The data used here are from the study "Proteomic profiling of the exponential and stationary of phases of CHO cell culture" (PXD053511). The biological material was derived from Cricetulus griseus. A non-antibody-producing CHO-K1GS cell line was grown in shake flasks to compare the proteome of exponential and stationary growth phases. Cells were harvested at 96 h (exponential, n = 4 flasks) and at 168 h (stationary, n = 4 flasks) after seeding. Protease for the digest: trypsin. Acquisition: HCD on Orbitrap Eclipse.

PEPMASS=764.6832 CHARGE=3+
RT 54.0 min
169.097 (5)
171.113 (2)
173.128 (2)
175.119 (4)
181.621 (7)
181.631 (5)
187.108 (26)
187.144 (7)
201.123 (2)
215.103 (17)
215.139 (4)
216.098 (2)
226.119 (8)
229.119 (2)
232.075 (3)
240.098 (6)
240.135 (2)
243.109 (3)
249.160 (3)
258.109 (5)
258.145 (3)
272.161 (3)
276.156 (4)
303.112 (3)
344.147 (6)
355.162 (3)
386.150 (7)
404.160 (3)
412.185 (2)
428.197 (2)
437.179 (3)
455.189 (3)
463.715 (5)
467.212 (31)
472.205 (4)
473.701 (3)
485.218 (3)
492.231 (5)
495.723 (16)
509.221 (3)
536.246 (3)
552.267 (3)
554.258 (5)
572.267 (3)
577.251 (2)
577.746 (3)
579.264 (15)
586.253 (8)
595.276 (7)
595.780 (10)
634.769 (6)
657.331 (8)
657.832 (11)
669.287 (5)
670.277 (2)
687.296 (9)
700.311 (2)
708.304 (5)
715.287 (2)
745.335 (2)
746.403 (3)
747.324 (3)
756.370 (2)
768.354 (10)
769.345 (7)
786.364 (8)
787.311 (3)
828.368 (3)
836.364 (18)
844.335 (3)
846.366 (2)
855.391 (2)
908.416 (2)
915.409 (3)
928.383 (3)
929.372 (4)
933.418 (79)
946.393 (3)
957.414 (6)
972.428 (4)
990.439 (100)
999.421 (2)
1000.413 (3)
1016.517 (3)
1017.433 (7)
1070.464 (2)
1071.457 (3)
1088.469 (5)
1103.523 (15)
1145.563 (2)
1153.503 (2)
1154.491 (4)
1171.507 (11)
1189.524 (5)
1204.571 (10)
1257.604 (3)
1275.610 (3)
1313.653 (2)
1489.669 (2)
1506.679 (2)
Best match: DVEQNTVC[Carbamidomethyl]AATIGPAGESSEEK, probability 0.99
Mass error: +2.4 ppm; Bond coverage: 17 of 21; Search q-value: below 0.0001; Neutral mass: 2291.028 Da
Annotated peaks:
276.156: y2
492.231: y4
579.264: y5
708.304: y6
836.364: y8
933.418: y9
467.212: y9++
990.439: y10
495.723: y10++
1103.523: y11
552.267: y11++
1204.571: y12
1275.610: y13
1506.679: y15
215.103: b2
344.147: b3
472.205: b4
586.253: b5
687.296: b6
786.364: b7
946.393: b8
1017.433: b9
1088.469: b10
1189.524: b11
258.145: y2-H2O
747.324: y7-H2O
915.409: y9-H2O
972.428: y10-H2O
1257.604: y13-H2O
745.335: y15-NH3++
669.287: b6-H2O
768.354: b7-H2O
769.345: b7-NH3
928.383: b8-H2O
929.372: b8-NH3
999.421: b9-H2O
1000.413: b9-NH3
1070.464: b10-H2O
1171.507: b11-H2O
187.108: a2
169.097: int PA
171.113: int IG
173.128: int TV-CO
187.144: int TI-CO
201.123: int TV
215.139: int TI
216.098: int NT
226.119: int GPA
229.119: int VE
232.075: int C[Carbamidomethyl]A
240.098: int EQ-H2O
243.109: int QN
258.109: int EQ
272.161: int TIG
303.112: int C[Carbamidomethyl]AA
355.162: int PAGE
404.160: int C[Carbamidomethyl]AAT